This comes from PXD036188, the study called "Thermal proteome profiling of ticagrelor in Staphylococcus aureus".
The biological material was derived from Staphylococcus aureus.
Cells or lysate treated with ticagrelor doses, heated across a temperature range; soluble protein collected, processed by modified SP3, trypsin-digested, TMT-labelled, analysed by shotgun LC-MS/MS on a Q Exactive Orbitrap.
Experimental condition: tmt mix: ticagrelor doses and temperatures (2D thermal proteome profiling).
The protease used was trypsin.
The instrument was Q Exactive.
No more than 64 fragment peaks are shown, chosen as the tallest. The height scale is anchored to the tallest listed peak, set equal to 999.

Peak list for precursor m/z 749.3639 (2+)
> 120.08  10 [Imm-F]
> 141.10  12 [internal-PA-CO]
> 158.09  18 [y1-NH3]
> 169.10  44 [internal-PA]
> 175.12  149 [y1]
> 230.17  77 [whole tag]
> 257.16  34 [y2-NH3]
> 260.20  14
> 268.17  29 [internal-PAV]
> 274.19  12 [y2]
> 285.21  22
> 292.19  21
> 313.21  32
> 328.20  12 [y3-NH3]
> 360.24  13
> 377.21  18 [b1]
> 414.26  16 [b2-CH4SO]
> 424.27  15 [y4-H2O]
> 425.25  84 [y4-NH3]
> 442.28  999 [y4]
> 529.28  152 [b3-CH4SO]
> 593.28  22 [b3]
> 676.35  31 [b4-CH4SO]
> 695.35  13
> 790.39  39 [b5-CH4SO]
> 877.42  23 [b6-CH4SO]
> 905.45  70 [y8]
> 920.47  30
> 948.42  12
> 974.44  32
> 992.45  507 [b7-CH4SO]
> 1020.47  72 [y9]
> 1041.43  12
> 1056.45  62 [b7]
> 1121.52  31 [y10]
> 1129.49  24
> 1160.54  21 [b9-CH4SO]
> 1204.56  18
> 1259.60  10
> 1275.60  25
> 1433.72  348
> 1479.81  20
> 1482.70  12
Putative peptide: [TMT6plex]-M[Oxidation]TDFNSDPAVR - 99%
Formula: C60[13C]4H101N16[15N]O22S
Theoretical neutral mass: 1496.7132 Da
Precursor mass error: +0.0 ppm
Explained intensity: 80%
Backbone bonds with an ion: 6 of 10
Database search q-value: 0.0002
From protein: GTPase Obg (obg, Q99TK9)
Precursor neutral mass: 1496.713 Da